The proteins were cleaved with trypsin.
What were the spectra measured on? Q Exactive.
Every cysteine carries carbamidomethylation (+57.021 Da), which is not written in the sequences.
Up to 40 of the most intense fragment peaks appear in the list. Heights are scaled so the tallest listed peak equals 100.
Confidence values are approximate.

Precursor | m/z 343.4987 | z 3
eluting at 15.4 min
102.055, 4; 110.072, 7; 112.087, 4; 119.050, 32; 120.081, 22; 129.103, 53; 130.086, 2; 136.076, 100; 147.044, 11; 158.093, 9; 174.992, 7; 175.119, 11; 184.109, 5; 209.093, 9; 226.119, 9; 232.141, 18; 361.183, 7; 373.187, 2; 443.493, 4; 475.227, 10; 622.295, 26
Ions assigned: 136.076 (Y immonium), 622.295 (y5+), 120.081 (F immonium), 232.141 (y2+), 175.119 (y1+), 475.227 (y4+), 158.093 (y1-NH3+), 361.183 (y3+), 102.055 (E immonium), 112.087 (R-NH3 immonium)
Assignment: YDKFNEGR
Match confidence: 0.99
Mods: none
Chemical formula: C45H65N13O15
Calculated mass: 1027.4723 Da
Precursor error: +1.9 ppm
Intensity explained: 60%
Cleavages seen: 5 of 7
Observed mass: 1027.474 Da
Stretches of unproven order: Y1-K3